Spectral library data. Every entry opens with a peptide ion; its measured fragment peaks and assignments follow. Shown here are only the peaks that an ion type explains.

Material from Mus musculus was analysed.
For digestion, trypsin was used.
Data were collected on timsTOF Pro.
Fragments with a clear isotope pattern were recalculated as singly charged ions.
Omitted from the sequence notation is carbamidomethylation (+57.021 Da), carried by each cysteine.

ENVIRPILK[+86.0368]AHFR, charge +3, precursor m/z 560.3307
<peaks>
456.247 (1) [b4],
530.284 (2) [y4],
612.372 (2) [y9++],
670.389 (1) [b11-H2O++],
744.411 (4) [y5],
805.468 (1) [b7-NH3],
935.563 (2) [b8],
1336.819 (8) [y10],
1435.895 (6) [y11],
1549.930 (3) [y12],
1678.980 (100) [precursor]
</peaks>
ID confidence: very likely, 90%

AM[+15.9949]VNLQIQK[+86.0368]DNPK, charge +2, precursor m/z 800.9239
<peaks>
318.148 (2) [b3],
358.207 (2) [y3],
432.189 (2) [b4],
473.239 (3) [y4],
517.284 (1) [a5],
528.246 (2) [b5-NH3],
545.273 (9) [b5],
656.305 (1) [b6-NH3],
673.334 (8) [b6],
687.367 (7) [y5],
786.418 (6) [b7],
798.400 (1) [y6-NH3],
815.425 (16) [y6],
928.511 (13) [y7],
1039.544 (1) [y8-NH3],
1056.570 (15) [y8],
1169.651 (5) [y9],
1283.696 (7) [y10],
1382.766 (9) [y11],
1600.833 (100) [precursor]
</peaks>
ID confidence: very likely, 90%

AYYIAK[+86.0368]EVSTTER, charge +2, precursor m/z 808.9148
<peaks>
235.111 (6) [b2],
304.158 (5) [y2],
398.173 (57) [b3],
405.208 (16) [y3],
483.262 (19) [a4],
506.256 (24) [y4],
511.258 (28) [b4],
554.294 (16) [a5],
582.291 (35) [b5],
593.290 (75) [y5],
768.427 (8) [a6],
796.424 (48) [b6],
821.402 (86) [y7],
897.477 (6) [a7],
925.467 (48) [b7],
1024.538 (38) [b8],
1035.536 (100) [y8],
1106.572 (100) [y9],
1194.612 (15) [b10-H2O],
1219.651 (48) [y10],
1364.722 (7) [y11-H2O],
1382.711 (99) [y11]
</peaks>
ID confidence: very likely, 90%